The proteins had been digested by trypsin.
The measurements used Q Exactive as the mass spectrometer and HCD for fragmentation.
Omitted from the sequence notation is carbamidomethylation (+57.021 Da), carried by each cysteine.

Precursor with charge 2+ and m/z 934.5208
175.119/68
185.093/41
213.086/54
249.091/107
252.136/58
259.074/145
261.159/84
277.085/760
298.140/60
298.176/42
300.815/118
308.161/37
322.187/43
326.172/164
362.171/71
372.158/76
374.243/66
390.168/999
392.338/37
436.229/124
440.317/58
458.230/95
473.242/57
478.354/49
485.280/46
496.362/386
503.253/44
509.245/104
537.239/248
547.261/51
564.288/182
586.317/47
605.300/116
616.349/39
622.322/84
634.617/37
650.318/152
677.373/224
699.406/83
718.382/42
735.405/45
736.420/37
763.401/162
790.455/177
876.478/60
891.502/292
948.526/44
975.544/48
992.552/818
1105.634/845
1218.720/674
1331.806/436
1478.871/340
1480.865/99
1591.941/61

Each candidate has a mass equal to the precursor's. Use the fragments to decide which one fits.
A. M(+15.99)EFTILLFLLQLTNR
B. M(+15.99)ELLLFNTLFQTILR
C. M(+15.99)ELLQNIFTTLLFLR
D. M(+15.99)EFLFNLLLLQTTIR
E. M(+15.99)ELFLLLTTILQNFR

M(+15.99)ELFLLLTTILQNFR, listed as E.

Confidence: very high, 99%
Explained peaks: {"y1": 175.119, "b2-CH4SO": 213.086, "a2": 249.091, "b2-H2O": 259.074, "internal LF": 261.159, "b2": 277.085, "y2": 322.187, "b3-CH4SO": 326.172, "a3": 362.171, "b3-H2O": 372.158, "internal LFL": 374.243, "b3": 390.168, "y3": 436.229, "b4-CH4SO": 473.242, "a4": 509.245, "b4": 537.239, "y4-NH3": 547.261, "y4": 564.288, "a5": 622.322, "b5": 650.318, "y5": 677.373, "b6-CH4SO": 699.406, "a6": 735.405, "b6": 763.401, "y6": 790.455, "y7": 891.502, "y8": 992.552, "y9": 1105.634, "y10": 1218.720, "y11": 1331.806, "y12": 1478.871, "y13": 1591.941}